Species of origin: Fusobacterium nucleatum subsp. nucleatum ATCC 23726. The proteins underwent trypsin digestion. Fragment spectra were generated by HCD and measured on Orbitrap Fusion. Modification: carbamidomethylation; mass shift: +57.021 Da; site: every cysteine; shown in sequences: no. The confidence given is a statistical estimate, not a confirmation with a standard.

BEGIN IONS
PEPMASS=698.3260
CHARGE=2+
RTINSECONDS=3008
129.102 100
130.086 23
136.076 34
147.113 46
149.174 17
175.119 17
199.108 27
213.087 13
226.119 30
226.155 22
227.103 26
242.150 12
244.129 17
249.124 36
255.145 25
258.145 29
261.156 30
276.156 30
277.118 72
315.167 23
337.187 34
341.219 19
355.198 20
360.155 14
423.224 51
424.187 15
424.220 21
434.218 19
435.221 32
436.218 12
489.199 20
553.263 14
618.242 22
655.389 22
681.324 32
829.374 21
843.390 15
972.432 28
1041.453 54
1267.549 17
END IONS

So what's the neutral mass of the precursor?
It is 1394.637 Da, since (m/z − 1.00728) × 2 gives that value.

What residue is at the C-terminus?
K = lysine.

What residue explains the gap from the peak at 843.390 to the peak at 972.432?
The gap comes to 129.042. The residue that fits is glutamate (E), residue mass 129.043.

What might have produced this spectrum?
KPEPDFEEYNK
Certainty: 0.99
Other possibilities: none in contention

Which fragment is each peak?
m/z 129.10: y1-H2O
m/z 130.09: y1-NH3
m/z 136.08: imm Y
m/z 147.11: y1
m/z 226.16: b2
m/z 244.13: y2-NH3
m/z 261.16: y2
m/z 337.19: b3-H2O
m/z 355.20: b3
m/z 360.16: internal-PDF
m/z 424.22: y3
m/z 435.22: b4-NH3
m/z 489.20: internal-EPDF
m/z 553.26: y4
m/z 618.24: internal-PDFEE
m/z 829.37: y6
m/z 843.39: b7
m/z 972.43: b8
m/z 1041.45: y8
m/z 1267.55: y10

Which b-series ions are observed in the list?
b2, b3, b7 and b8.

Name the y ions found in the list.
y1, y2, y3, y4, y6, y8 and y10.

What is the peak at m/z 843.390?
m/z: 843.390 | Ion: b7 | Description: the first 7 residues (KPEPDFE), charge 1+